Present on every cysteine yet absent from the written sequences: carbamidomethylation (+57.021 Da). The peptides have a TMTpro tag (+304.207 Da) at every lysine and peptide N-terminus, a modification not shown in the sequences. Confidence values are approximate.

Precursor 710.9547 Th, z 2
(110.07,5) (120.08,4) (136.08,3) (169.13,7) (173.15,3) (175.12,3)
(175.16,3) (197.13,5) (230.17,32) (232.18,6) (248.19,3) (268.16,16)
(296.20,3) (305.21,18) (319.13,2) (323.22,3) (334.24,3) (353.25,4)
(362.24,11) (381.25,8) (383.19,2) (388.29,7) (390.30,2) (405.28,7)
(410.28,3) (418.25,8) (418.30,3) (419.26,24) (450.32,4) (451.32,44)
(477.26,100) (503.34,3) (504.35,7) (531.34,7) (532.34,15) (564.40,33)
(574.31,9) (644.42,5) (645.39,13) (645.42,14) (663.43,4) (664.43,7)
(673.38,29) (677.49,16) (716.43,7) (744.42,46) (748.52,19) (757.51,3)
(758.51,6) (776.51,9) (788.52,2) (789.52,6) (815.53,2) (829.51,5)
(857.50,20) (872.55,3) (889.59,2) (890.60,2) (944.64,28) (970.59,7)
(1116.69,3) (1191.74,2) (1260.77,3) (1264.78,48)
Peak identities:
y1+	451.32
y2+	564.40
y3+	677.49
y4+	748.52
y6+	944.64
b1+	362.24
b2+	477.26
b3+	574.31
b4+	673.38
b5+	744.42
b6+	857.50
b7+	970.59
a1+	334.24
a4+	645.39
a5+	716.43
a6+	829.51
int(PV-CO)	169.13
int(PV)	197.13
int(PVA)	268.16
int(PVAI)	381.25
int(DPVA)	383.19
cleaved tag	305.21
Suggested sequence: GDPVAILK
P(correct): 99%
Formula: C53[13C]14H115N11[15N]4O17
Calculated mass: 1419.8946 Da
Mass error: +0.1 ppm
Intensity explained: 61%
Bond coverage: 7 of 7
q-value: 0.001
Protein: Ribosome-binding protein 1 (Rrbp1, Q99PL5)
Residues: 895-902
Measured neutral mass: 1419.895 Da
Residues the ladder does not order: none
Probably co-isolated: NIILGGVK, charge 2, m/z 711.47; its peaks: b2+ 532.34, b3+ 645.42, y4+ 664.43, b4+ 758.51, b5+ 815.53, b6+ 872.55, y6+ 890.60

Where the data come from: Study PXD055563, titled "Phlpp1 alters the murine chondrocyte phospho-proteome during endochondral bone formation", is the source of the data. The sample was sourced from Mus musculus. Sample details: material: chondrocytes; extract: total protein (unenriched); fraction: 09. Proteins were proteolysed with trypsin. Measured on Orbitrap Fusion Lumos.